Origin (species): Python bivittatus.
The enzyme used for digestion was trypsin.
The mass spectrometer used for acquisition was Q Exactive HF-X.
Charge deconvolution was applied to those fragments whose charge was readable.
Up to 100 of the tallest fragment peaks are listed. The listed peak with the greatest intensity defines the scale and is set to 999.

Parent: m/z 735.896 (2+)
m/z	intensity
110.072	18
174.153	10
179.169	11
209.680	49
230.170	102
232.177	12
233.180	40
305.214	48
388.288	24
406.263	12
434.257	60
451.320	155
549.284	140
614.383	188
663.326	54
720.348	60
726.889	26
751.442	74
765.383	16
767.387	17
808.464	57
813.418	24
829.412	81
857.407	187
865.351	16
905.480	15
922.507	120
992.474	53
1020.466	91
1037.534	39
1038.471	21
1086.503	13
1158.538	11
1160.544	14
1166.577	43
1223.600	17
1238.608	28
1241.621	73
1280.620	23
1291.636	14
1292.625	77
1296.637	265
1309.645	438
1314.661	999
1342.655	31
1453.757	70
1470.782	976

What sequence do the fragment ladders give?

Precursor m/z 735.896, charge 2+, neutral mass 1469.777 Da.

For the y series, read from the C-terminus and start from water plus a proton (19.018):
y1 451.320: +432.302 = K(+304.21)
y2 614.383: +163.063 = Y
y3 751.442: +137.059 = H
y4 808.464: +57.022 = G
y5 922.507: +114.043 = N
y6 1037.534: +115.027 = D
Spacing between the final y ion and MH+: 433.25 = E with the terminal +304.21

b ladder (N-terminus first), start = proton (1.007):
b1 434.257: +433.250 = E with the terminal +304.21
b2 549.284: +115.027 = D
b3 663.326: +114.042 = N
b4 720.348: +57.022 = G
b5 857.407: +137.059 = H
b6 1020.466: +163.059 = Y
MH+ - H2O - last b ion: 432.31 = K(+304.21)

So the match is [+304.2071]-EDNGHYK[+304.2071], and its mass works out to 1469.776 Da.

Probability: 0.99
Interpreted peaks: imm H (110.072), intact tag (305.214), a1+ (406.263), b1+ (434.257), y1+ (451.320), b2+ (549.284), y2+ (614.383), b3+ (663.326), b4+ (720.348), parent-H2O++ (726.889), y3+ (751.442), y4+ (808.464), a5+ (829.412), b5+ (857.407), y5-NH3+ (905.480), y5+ (922.507), a6+ (992.474), b6+ (1020.466), y6+ (1037.534), parent+ (1470.782)